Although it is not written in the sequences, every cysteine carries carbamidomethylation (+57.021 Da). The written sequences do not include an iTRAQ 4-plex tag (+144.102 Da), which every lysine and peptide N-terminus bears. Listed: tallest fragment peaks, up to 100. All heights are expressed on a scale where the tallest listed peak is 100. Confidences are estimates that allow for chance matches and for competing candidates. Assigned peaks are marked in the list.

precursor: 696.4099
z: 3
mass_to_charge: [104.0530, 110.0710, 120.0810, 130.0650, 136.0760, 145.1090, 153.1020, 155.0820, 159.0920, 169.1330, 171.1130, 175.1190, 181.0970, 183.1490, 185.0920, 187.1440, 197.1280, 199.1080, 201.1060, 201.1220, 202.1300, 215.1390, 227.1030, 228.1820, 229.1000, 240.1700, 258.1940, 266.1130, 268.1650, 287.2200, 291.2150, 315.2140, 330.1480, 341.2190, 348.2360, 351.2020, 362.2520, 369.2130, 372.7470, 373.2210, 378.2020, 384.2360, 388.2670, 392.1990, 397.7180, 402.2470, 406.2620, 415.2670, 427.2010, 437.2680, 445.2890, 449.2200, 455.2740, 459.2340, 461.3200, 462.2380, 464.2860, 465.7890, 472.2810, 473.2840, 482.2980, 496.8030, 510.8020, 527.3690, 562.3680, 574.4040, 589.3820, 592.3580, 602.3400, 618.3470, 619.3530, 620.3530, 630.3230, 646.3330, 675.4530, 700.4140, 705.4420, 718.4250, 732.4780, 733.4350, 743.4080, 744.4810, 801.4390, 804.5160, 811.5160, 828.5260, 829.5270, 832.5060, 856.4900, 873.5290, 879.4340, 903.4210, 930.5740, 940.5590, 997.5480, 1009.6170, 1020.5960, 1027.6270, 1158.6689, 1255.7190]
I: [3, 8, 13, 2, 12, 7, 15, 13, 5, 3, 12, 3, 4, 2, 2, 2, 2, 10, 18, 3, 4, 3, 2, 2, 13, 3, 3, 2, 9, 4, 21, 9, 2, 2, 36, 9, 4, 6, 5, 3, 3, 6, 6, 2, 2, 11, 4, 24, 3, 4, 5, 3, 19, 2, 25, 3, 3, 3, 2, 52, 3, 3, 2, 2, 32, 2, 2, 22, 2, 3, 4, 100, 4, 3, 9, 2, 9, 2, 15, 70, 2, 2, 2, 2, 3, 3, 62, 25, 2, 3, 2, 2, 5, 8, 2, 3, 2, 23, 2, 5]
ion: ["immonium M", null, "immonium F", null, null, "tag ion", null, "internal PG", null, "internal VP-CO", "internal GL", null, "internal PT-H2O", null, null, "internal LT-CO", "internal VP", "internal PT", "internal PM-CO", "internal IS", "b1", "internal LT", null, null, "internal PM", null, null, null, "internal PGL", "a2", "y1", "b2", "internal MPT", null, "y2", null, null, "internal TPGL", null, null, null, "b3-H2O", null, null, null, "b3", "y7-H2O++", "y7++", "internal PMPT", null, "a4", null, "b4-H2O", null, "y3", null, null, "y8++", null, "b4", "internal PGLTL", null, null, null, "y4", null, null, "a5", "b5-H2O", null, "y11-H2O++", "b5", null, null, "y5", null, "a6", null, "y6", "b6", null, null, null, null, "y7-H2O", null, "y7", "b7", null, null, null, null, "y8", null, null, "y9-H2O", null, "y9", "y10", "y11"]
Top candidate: GISAFLVPMPTPGLTLGK (confidence 99%)
Theoretical neutral mass: 2086.2104 Da; Share of listed intensity explained: 81%; Taxon: Mus musculus; Precursor neutral mass: 2086.208 Da

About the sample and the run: Biological source: Mus musculus. Recorded for this sample: material: sperm; itraq mix: Cmtm4 knockout and wild type. Proteolysis: trypsin. Instrument = Q Exactive.